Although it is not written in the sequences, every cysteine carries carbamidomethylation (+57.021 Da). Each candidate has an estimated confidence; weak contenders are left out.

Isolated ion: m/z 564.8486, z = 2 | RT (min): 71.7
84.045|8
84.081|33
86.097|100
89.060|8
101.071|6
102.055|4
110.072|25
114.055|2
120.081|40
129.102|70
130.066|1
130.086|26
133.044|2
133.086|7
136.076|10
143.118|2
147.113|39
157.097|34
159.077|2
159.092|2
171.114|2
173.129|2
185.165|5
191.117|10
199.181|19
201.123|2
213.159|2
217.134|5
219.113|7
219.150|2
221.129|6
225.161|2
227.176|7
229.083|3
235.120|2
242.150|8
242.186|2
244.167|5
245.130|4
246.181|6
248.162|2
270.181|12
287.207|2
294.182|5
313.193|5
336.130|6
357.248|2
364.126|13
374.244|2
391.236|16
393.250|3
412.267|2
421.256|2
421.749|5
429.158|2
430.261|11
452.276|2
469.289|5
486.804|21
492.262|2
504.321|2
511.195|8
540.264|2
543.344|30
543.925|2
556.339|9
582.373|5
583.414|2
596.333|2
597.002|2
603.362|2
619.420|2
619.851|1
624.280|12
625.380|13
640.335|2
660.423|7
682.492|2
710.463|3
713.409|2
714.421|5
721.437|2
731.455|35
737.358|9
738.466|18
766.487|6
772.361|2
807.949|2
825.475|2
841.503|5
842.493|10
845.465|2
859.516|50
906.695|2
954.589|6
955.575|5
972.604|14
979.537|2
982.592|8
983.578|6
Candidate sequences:
- [+43.0058]-LIQARLPFK - near certain
Formula: C53H89N15O12; Calculated mass: 1127.6815 Da; Share of listed intensity explained: 68%; Protein's organism: Homo sapiens; Precursor neutral mass: 1127.683 Da
Interpreted peaks: 86.097: immonium L/I | 129.102: a1 | 859.516: y7 | 120.081: immonium F | 147.113: y1 | 731.455: y6 | 157.097: b1 | 84.081: immonium K-NH3 | 130.086: y1-NH3 | 486.804: y8 2+ | 738.466: b6 | 391.236: y3 | 972.604: y8 | 625.380: b5 | 270.181: b2 | 430.261: y7 2+ | 842.493: y7-NH3 | 556.339: prec-NH3 2+ | 982.592: b8 | 84.045: immonium Q-NH3 | 242.150: internal-IQ | 660.423: y5 | 101.071: immonium Q | 954.589: a8 | 469.289: internal-IQAR | 955.575: y8-NH3 | 217.134: internal-PF-CO | 313.193: b5 2+ | 421.749: y7-NH3 2+ | 294.182: y2 | 245.130: internal-PF | 721.437: b6-NH3 | 504.321: y4 | 242.186: a2

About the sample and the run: The sample was sourced from Homo sapiens. Conditions of this sample: strain: U2OS; treatment: untreated; time: 0 h; extract: His10-SUMO-2 conjugate purification (denaturing). The protease here was trypsin. Fragmentation was done with HCD.